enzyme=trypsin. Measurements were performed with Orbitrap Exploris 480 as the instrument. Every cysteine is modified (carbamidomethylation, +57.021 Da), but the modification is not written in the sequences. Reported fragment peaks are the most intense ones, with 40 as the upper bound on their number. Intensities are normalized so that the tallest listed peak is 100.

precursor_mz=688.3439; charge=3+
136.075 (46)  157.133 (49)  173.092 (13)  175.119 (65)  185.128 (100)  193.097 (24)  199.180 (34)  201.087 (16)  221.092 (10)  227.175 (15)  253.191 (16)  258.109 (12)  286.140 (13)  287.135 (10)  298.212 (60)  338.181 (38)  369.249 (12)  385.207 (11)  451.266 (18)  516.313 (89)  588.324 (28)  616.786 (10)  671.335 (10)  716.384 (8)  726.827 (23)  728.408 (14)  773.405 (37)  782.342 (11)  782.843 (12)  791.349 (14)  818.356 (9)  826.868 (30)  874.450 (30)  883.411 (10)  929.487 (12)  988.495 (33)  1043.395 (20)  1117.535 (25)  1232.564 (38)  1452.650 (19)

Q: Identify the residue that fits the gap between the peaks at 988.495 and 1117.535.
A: Delta = 129.040; match: glutamate (E) (residue mass 129.043).

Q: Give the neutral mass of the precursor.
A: The value is 2062.010 Da, the product of (m/z − 1.00728) and 3.

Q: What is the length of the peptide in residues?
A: The peptide is 18 residues long.

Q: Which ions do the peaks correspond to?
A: 175.119 = y1 +R | 338.181 = y2 +Y | 451.266 = y3 +I | 588.324 = y4 +H | 716.384 = y5 +Q | 773.405 = y6 +G | 874.450 = y7 +T | 988.495 = y8 +N | 1117.535 = y9 +E | 1232.564 = y10 +D | 616.786 = y10^2 | 1452.650 = y12 +GY | 726.827 = y12^2 | 791.349 = y13^2 +E | 826.868 = y14^2 +A | 883.411 = y15^2 +I | 185.128 = b2 +LA | 298.212 = b3 +I | 782.342 = y13-18^2 | 782.843 = y13-17^2 | 818.356 = y14-17^2 | 157.133 = a2 | 173.092 = int AE-28 | 193.097 = int GY-28 | 199.180 = int II-28 | 201.087 = int AE | 221.092 = int GY | 227.175 = int II | 258.109 = int AEG | 287.135 = int TGQ | 369.249 = int AIIA | 136.075 = Y immonium

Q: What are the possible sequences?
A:
  LAIIAEGYDENTGQHIYR (confidence 0.99)

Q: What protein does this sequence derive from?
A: Response regulator containing a CheY-like receiver domain and an HD-GYP domain (Ferpe_1882, H9UEI8), residues 389 to 406.